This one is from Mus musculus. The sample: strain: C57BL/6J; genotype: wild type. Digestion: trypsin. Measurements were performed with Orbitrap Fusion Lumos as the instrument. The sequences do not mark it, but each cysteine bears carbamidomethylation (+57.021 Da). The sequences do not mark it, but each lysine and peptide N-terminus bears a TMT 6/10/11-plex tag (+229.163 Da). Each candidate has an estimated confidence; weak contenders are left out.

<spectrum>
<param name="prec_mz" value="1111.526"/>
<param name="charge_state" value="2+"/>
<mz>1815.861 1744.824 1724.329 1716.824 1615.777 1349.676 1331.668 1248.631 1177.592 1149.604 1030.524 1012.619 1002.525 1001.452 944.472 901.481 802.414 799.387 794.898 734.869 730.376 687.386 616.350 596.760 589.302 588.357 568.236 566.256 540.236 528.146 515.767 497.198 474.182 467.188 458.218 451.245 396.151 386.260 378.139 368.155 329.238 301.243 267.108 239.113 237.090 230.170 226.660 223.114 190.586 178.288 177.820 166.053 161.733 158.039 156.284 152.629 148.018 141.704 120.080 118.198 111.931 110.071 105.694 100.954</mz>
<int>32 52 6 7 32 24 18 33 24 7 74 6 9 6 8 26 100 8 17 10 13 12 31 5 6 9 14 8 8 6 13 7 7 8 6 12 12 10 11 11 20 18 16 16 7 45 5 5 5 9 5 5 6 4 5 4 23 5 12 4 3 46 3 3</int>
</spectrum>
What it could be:
* VTGEADVEFATHEEAVAAM[+15.9949] [99%]
Formula: C92[13C]4H149N22[15N]O35S; Cleavages seen: 14 of 18; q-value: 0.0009; Protein: Heterogeneous nuclear ribonucleoprotein F (Hnrnpf, Q9Z2X1); Position in protein: 327-345; Taxon: Mus musculus; Specificity: one end was not made by the enzyme; Order taken from the database: T2-E4, H12-E13, V16-A17
Peaks accounted for:
b6: 802.414
b8: 1030.524
b14: 1744.824
immonium H: 110.071
intact tag: 230.170
b10: 1248.631
b13: 1615.777
b15: 1815.861
b4: 616.350
b7: 901.481
b9: 1177.592
b11: 1349.676
b1: 329.238
a1: 301.243
b11-H2O: 1331.668
int. TH: 239.113
int. HE: 267.108
b5: 687.386
immonium F: 120.080
int. HEE: 396.151
int. THE: 368.155
int. HEE-H2O: 378.139
b12-H2O++: 734.869
a8: 1002.525
a4: 588.357
b13-H2O++: 799.387
int. HEEA: 467.188
a9: 1149.604
y2: 237.090
a14: 1716.824
int. THEE: 497.198
y1: 166.053